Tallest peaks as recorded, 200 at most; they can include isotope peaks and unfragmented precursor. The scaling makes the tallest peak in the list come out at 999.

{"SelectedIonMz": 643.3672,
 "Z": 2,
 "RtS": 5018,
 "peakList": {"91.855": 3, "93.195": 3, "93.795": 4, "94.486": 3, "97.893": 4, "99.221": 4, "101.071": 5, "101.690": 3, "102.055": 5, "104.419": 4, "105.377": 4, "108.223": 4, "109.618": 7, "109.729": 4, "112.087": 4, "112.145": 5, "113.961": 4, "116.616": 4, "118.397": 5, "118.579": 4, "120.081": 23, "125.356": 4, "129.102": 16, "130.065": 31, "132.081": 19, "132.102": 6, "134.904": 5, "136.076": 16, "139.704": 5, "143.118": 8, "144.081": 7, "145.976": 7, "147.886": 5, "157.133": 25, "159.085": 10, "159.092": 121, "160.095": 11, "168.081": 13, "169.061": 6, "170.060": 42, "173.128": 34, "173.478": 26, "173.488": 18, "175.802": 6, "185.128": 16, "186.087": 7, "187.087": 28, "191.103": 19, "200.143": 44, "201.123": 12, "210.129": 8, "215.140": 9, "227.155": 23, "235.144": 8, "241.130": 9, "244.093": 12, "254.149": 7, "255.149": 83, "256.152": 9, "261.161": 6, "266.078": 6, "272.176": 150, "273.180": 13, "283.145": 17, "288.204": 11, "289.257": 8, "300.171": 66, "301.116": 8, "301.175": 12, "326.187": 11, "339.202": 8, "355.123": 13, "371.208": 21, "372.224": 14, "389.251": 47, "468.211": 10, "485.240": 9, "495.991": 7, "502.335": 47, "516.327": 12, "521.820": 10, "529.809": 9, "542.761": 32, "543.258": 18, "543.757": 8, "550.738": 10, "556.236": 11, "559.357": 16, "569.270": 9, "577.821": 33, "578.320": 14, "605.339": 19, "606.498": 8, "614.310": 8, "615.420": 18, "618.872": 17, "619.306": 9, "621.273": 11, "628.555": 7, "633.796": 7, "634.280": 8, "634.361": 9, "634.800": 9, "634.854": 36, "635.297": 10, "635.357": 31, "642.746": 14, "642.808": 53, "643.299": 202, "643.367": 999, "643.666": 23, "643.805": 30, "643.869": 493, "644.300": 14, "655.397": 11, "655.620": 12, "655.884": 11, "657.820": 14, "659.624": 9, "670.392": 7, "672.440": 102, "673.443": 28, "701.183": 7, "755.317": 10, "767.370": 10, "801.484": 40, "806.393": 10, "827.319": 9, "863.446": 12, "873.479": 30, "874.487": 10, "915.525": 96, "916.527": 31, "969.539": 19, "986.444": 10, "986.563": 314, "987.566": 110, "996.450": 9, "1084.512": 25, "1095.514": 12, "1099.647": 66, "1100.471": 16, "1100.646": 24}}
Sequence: WLANEGLITRL (0.99)
Mods: none; Elemental formula: C59H96N16O16; Calculated mass: 1284.7190 Da; Share of listed intensity explained: 67%; Cleavages seen: 10 of 10; Source protein: Ras GTPase-activating-like protein IQGAP1 (IQGAP1, P46940); Residues: 742-752; Species: Homo sapiens; Measured neutral mass: 1284.720 Da; Order not shown by the fragments: none
Ions assigned: y1 +L = 132.102, y2 +R = 288.204, y3 +T = 389.251, y4 +I = 502.335, y5 +L = 615.420, y6 +G = 672.440, y7 +E = 801.484, y8 +N = 915.525, y9 +A = 986.563, y10 +L = 1099.647, b2 +WL = 300.171, b3 +A = 371.208, b10²⁺ = 577.821, y3-NH3 = 372.224, y9-NH3 = 969.539, b7-NH3 = 767.370, a2 = 272.176, prec-H2O²⁺ = 634.361, prec-NH3²⁺ = 634.854, prec²⁺ = 643.367, int. LA-CO = 157.133, int. LA = 185.128, int. AN = 186.087, int. IT = 215.140, int. NE = 244.093, int. NEG = 301.116, imm(E) = 102.055, imm(R-NH3) = 112.087, imm(W) = 159.092, imm(W) isotope = 160.095, a2 isotope = 273.180, b2 isotope = 301.175, b10²⁺ isotope = 578.320, prec-NH3²⁺ isotope = 635.357, prec²⁺ isotope = 643.869, y6 isotope = 673.443, y8 isotope = 916.527, y9 isotope = 987.566, y10 isotope = 1100.646

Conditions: This sample is of Homo sapiens origin. The sample: run type: fraction series; strain: SK-N-MC expressing HLA-A*02:01; material: cells; health: Ewing sarcoma; treatment: interferon gamma; dose: 100 IU/mL; time: 24 h; extract: HLA class I peptides (bb7.2 immunoprecipitation); fraction: 2. Take into account that no protease digestion was applied to these peptides. Fragmentation was carried out by HCD, with Orbitrap Fusion as the instrument.